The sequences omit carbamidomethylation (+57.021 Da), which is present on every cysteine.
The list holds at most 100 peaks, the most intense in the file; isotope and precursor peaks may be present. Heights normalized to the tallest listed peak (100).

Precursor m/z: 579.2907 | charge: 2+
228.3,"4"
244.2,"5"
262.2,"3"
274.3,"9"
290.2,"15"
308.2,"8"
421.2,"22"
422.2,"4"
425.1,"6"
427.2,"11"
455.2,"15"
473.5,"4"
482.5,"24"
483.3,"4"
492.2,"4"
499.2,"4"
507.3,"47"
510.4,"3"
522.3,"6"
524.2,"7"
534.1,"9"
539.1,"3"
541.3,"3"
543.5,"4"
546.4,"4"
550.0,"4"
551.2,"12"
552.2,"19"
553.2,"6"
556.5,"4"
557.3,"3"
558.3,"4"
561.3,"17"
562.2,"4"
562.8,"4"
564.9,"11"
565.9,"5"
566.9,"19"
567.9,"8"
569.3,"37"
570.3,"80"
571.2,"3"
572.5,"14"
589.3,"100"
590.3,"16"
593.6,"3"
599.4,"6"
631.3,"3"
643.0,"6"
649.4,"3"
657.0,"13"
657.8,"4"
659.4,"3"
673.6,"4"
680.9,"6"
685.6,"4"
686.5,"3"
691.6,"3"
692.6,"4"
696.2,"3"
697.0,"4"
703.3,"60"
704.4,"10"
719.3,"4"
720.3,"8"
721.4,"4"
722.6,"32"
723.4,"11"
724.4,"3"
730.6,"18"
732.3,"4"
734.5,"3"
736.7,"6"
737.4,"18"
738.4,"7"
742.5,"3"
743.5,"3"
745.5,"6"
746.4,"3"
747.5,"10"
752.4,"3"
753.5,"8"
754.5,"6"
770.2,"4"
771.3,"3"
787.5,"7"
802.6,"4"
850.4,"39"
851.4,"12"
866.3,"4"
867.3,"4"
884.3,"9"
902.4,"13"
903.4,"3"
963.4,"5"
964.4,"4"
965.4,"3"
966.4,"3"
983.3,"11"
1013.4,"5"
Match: GSYFNPAFVR
Certainty: 0.99
Alternatives: none
Modified residues: none | Mass error: +0.3 ppm | Bond coverage: 8 of 9
Marked peaks: 274.3 = y2, 421.2 = y3, 492.2 = y4, 589.3 = y5, 703.3 = y6, 850.4 = y7, 1013.4 = y8, 507.3 = y8++, 308.2 = b3, 455.2 = b4, 569.3 = b5, 737.4 = b7, 884.3 = b8, 983.3 = b9, 290.2 = b3-H2O, 551.2 = b5-H2O, 552.2 = b5-NH3, 719.3 = b7-H2O, 720.3 = b7-NH3, 867.3 = b8-NH3, 427.2 = a4, 570.3 = parent-H2O++, 422.2 = y3 iso1, 553.2 = b5-NH3 iso1, 590.3 = y5 iso1, 704.4 = y6 iso1, 721.4 = b7-NH3 iso1, 738.4 = b7 iso1, 851.4 = y7 iso1

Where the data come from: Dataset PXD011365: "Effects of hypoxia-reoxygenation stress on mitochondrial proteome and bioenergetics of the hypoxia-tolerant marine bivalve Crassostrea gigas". Species: Magallana gigas. Sample conditions: material: gill mitochondria; extract: phosphoprotein-enriched mitochondrial proteins. The protein sample was treated with trypsin for digestion. Low-resolution MS/MS; allow 0.5 m/z on fragment masses.